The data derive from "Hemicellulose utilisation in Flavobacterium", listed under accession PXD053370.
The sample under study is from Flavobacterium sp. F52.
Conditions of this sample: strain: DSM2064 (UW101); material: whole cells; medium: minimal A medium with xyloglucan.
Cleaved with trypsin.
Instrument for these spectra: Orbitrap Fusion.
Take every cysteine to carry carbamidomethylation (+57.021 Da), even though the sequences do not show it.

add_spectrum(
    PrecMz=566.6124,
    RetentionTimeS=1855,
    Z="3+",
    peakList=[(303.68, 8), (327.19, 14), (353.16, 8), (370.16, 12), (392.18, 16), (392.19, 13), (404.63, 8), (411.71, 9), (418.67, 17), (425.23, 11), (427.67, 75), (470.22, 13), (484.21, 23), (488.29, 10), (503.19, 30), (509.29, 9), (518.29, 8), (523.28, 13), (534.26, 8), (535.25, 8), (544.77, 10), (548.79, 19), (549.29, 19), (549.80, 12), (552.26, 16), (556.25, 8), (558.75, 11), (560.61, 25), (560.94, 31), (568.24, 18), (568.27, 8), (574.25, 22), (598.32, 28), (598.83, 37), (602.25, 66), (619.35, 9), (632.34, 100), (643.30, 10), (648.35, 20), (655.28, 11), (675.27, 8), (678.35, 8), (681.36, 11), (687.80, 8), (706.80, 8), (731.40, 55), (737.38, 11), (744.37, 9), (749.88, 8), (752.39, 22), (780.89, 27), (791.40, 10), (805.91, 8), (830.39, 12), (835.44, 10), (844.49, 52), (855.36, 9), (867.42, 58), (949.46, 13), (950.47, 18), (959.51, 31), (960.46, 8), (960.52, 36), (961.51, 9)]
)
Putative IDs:
  HSYDVHDLVNETLR | firm
Share of listed intensity explained: 58%
Backbone bonds with an ion: 10 of 13
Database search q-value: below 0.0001
Precursor neutral mass: 1696.815 Da
Residues whose order the peaks leave open: Y3-D4, T12-R14
Fragment assignments: y5 632.34 | b7++ 427.67 | b5 602.25 | y6 731.40 | y7 844.49 | y10++ 13C 598.83 | y8 13C 960.52 | precursor-NH3+++ 560.94 | y8 959.51 | b4 503.19 | y10++ 598.32 | y13++ 780.89 | precursor-H2O+++ 560.61 | b8++ 484.21 | y9++ 13C 549.29 | y9++ 548.79 | b7-H2O++ 418.67 | b6++ 370.16 | y12++ 737.38 | b11++ 655.28 | y4 518.29